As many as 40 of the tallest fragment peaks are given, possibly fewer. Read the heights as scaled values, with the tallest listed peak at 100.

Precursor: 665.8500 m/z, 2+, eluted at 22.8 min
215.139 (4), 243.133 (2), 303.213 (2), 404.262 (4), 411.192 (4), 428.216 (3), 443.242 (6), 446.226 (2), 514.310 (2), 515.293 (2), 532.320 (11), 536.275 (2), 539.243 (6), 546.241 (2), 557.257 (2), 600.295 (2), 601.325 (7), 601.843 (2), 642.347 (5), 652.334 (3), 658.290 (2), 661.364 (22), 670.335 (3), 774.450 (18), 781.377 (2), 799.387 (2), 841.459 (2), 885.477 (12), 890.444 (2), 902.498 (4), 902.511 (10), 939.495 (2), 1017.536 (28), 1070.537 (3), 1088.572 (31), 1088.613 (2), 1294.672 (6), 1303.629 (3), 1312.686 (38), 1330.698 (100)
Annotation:
- 303.213: y2
- 404.262: y3
- 532.320: y4
- 661.364: y5
- 774.450: y6
- 902.511: y7
- 1017.536: y8
- 1088.572: y9
- 601.325: y10²⁺
- 243.133: b2
- 557.257: b5
- 670.335: b6
- 799.387: b7
- 514.310: y4-H2O
- 515.293: y4-NH3
- 885.477: y7-NH3
- 443.242: y7-NH3²⁺
- 536.275: y9-NH3²⁺
- 411.192: b4-H2O
- 539.243: b5-H2O
- 652.334: b6-H2O
- 781.377: b7-H2O
- 215.139: a2
- 642.347: a6
- 1330.698: parent
- 428.216: internal LADQ
Candidate: ELADQLEQTKR
Probability: 0.99
Error: -2.6 ppm
Intensity explained: 81%
Bond coverage: 9 of 10
From protein: Myosin-9 (Myh9, Q8VDD5)
Protein positions: 1200-1210
Taxon: Mus musculus
Precursor neutral mass: 1329.685 Da
Stretches of unproven order: K10-R11

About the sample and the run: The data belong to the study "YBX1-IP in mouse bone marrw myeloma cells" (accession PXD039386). Species: Mus musculus. Conditions of this sample: material: bone marrow myeloma cells; treatment: immunoprecipitation with anti-YBX1 antibody; extract: YBX1 immunoprecipitate, in-gel trypsin digest. The protease here was trypsin. MS2 spectra: CID, acquired on Q Exactive HF.